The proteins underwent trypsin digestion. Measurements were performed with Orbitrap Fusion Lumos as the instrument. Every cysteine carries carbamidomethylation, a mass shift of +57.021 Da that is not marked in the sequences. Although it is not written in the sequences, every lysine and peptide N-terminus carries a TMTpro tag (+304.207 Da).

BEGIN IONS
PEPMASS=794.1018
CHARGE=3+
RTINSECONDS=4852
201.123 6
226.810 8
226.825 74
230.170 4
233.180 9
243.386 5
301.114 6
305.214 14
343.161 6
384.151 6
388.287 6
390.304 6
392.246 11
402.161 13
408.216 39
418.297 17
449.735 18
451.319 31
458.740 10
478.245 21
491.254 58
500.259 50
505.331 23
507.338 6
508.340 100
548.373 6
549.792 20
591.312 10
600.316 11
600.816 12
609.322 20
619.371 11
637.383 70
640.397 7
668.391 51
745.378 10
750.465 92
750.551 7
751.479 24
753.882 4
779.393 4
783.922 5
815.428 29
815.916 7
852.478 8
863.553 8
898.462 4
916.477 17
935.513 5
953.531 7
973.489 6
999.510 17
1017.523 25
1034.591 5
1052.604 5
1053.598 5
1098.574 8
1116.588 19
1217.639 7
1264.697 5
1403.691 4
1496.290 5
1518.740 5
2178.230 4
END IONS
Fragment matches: y1+ at 451.319 | y2+ at 508.340 | y3+ at 637.383 | y4+ at 750.465 | y5+ at 863.553 | y9+ at 1264.697 | b1+ at 392.246 | b2+ at 505.331 | b3+ at 668.391 | b4+ at 815.428 | b5+ at 916.477 | b6+ at 1017.523 | b7+ at 1116.588 | b8+ at 1217.639 | b10+ at 1403.691 | y3-H2O+ at 619.371 | b5-CH4SO+ at 852.478 | b5-H2O+ at 898.462 | b6-H2O+ at 999.510 | b7-H2O+ at 1098.574 | a3+ at 640.397 | int(TV) at 201.123 | int(ADN) at 301.114 | int(DNI) at 343.161 | int(TADN) at 402.161 | whole tag at 305.214
Likeliest peptide: SLYM[Oxidation]TTVTADNILEGK
Reliability: near certain, 99%
Modifications: oxidation on M4 | Calculated monoisotopic mass: 2379.2853 Da | Precursor mass error: -0.7 ppm | Share of listed intensity explained: 53% | Observed mass: 2379.284 Da | Order not shown by the fragments: A9-D10